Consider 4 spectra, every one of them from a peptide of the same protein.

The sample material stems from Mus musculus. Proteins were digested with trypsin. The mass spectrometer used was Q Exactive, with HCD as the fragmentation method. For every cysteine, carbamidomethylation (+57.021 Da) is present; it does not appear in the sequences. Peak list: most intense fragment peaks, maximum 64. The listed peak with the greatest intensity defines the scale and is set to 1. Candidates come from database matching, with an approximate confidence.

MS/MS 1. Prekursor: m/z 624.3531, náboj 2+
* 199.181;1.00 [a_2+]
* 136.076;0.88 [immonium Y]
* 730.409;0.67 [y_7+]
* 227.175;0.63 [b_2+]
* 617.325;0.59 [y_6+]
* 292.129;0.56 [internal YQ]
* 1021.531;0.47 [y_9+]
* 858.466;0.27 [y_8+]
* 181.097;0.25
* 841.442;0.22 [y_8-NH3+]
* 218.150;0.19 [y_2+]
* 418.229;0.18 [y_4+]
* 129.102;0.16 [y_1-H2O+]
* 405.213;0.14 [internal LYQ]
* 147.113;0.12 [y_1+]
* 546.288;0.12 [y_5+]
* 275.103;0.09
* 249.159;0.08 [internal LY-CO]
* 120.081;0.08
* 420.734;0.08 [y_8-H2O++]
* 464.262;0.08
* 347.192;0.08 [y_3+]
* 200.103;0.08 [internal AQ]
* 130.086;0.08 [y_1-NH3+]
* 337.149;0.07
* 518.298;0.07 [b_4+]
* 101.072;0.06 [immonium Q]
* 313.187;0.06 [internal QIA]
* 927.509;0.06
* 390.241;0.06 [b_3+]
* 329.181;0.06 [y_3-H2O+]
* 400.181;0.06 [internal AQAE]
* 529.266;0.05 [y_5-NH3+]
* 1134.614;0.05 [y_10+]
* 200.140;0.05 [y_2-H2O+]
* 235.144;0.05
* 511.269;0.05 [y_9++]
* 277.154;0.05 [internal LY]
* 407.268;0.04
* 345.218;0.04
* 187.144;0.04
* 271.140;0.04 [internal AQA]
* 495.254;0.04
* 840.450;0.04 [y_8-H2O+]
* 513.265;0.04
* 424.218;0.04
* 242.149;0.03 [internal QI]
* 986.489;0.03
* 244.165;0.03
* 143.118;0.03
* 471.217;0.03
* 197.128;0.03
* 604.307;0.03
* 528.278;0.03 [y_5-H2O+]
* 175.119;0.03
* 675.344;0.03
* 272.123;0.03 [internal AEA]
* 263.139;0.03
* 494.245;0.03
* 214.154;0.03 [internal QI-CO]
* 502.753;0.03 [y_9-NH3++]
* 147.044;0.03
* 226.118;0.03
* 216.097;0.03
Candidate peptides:
1. LLYQIAQAEAK (confidence 99%)

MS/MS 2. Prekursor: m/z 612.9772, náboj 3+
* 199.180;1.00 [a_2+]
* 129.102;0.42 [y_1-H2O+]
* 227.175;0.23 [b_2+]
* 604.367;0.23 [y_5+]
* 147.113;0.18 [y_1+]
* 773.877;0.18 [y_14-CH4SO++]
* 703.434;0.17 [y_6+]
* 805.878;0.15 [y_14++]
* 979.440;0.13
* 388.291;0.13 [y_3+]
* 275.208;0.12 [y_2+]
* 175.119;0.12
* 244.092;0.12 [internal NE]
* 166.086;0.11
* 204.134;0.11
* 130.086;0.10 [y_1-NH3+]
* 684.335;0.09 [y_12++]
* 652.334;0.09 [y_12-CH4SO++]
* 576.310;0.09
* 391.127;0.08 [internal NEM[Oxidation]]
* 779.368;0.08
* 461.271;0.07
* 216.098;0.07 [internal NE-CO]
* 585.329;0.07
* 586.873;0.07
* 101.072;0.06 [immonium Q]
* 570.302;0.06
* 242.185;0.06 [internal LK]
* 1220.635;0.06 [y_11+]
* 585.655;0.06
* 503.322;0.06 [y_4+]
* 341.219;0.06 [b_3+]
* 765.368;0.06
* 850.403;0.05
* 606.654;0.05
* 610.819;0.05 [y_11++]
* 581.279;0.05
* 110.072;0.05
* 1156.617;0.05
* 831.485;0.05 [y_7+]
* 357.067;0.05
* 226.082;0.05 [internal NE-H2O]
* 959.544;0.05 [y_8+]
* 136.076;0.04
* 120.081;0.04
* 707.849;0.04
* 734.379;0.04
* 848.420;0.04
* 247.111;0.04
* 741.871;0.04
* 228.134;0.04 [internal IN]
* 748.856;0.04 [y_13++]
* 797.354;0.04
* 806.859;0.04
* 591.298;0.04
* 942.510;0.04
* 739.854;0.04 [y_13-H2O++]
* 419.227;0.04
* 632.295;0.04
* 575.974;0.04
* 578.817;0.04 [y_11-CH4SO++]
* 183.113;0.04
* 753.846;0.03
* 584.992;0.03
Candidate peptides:
1. LINEM[Oxidation]GGM[Oxidation]QQVTDLKK (confidence 99%)

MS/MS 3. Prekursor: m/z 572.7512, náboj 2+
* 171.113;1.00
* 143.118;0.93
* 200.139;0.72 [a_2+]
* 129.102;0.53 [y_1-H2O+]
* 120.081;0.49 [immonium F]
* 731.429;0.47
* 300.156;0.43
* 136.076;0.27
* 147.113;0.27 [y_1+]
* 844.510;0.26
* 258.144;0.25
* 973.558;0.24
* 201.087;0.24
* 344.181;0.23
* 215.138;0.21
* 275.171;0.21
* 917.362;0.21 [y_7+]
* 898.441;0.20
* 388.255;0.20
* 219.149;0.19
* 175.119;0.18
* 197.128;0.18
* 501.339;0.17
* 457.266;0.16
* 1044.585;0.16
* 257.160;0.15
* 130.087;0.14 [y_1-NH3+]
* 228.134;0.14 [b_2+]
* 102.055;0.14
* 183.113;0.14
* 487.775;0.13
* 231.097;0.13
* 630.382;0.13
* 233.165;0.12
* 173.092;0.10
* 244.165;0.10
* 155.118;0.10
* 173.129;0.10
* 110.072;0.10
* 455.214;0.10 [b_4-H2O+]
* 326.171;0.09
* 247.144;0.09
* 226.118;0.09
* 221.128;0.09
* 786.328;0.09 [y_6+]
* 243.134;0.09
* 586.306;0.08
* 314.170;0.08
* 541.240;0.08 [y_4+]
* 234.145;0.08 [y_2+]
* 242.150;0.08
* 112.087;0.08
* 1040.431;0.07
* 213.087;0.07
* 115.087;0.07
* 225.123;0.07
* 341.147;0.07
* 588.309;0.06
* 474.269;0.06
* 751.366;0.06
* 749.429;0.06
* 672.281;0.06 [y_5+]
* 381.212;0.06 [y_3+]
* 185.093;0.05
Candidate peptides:
1. NIMNMCFSK (confidence 99%)
Further peaks fit a co-eluting peptide: VAEITELIQK (2+, m/z 572.33): b_2+ 171.113, y_2+ 275.171, b_3+ 300.156, y_3+ 388.255, y_4+ 501.339, y_5+ 630.382, y_6+ 731.429, y_7+ 844.510, y_8+ 973.558

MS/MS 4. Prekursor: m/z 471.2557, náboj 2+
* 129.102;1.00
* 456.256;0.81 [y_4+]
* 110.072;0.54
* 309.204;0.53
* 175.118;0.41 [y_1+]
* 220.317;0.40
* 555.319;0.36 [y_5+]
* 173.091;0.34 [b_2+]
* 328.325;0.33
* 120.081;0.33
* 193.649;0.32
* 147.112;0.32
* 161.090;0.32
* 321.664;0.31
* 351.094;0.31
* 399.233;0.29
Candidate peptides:
1. ATVDVPPSR (confidence 98%)

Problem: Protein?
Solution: Protein Jumonji (Jarid2, Q62315).

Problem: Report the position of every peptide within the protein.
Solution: LINEMGGMQQVTDLKK (659-674), NIMNMCFSK (829-837), LLYQIAQAEAK (1059-1069), ATVDVPPSR (1222-1230).

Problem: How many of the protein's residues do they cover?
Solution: Coverage = 45/1234 residues = 4%.